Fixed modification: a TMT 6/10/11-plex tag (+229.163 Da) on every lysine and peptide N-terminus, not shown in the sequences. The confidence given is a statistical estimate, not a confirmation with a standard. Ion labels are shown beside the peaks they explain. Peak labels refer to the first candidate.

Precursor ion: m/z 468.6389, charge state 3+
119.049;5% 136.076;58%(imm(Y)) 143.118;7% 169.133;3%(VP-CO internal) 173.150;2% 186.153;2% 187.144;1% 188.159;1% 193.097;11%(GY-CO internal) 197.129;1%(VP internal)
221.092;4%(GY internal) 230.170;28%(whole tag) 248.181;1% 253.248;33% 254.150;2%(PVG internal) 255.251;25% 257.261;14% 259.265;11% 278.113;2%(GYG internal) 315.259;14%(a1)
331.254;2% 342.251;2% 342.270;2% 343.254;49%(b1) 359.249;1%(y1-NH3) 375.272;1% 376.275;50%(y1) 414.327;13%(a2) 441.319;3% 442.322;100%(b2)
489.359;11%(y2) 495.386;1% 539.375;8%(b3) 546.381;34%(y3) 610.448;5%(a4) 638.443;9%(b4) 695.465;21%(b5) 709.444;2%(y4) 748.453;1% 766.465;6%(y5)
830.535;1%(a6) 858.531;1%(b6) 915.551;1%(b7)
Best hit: LVPVGYGIK [firm, 99%]
Cleavages seen: 8 of 8 | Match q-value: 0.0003 | Stretches of unproven order: none

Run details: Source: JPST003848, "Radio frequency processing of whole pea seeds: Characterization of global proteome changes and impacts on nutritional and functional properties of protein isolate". The sample was sourced from Lathyrus oleraceus subsp. oleraceus. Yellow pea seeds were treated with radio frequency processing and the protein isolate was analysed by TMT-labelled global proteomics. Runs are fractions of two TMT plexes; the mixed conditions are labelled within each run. Sample details: material: seed protein isolate. Protein digestion was performed with trypsin. For these measurements the instrument was Q Exactive.